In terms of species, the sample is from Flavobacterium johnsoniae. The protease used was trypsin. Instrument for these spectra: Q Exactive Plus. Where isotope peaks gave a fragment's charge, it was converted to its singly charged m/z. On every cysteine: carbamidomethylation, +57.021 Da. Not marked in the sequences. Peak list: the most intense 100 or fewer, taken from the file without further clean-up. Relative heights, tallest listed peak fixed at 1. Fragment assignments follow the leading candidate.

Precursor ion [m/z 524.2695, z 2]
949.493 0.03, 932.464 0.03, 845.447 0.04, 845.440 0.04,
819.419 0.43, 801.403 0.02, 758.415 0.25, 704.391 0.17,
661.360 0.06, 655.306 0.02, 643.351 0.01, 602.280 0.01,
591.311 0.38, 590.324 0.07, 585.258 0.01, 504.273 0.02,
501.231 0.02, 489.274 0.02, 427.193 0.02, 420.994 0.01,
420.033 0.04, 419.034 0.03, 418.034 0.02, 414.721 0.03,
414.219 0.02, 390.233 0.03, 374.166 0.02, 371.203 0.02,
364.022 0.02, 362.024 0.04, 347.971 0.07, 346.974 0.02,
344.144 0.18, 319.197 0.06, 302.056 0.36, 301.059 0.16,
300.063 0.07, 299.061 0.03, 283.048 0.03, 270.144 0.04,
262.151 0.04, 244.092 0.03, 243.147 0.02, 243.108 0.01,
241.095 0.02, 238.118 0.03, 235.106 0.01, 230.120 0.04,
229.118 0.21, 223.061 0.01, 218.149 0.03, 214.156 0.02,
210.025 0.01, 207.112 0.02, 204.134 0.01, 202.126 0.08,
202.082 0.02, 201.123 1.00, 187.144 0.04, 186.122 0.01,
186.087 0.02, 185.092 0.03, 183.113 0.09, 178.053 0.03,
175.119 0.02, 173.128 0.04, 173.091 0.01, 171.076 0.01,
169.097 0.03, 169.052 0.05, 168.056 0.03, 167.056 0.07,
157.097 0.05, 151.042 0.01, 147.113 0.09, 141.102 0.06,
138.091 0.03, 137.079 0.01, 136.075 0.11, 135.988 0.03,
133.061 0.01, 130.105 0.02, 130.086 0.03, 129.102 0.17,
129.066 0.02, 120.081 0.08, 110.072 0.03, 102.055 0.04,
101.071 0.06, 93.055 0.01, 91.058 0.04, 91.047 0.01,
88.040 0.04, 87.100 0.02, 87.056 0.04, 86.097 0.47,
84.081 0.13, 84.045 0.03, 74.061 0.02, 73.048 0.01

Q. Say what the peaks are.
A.
ion	m/z
y1 +K	147.11
y2 +A	218.15
y3 +T	319.20
y4 +A	390.23
y5 +N	504.27
y6 +S	591.31
y7 +I	704.39
y8 +D	819.42
b2 +DL	229.12
b3 +D	344.14
y1-H2O	129.10
y1-NH3	130.09
y8-H2O	801.40
a1	88.04
a2	201.12
internal AT	173.09
internal NA	186.09
internal SN	202.08
internal SNAT	374.17
imm T	74.06
imm K-NH3	84.08
imm L/I	86.10
imm N	87.06
imm L/I iso1	87.10
y1-H2O iso1	130.11
a2 iso1	202.13
b2 iso1	230.12

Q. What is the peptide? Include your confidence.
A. DLDISNATAK
Est. probability: 99%

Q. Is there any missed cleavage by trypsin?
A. None present.

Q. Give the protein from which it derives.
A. Alpha-L-fucosidase (BKM63_19745, A0A1J7BNA0), residues 139 to 148.

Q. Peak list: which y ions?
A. y1, y2, y3, y4, y5, y6, y7 and y8.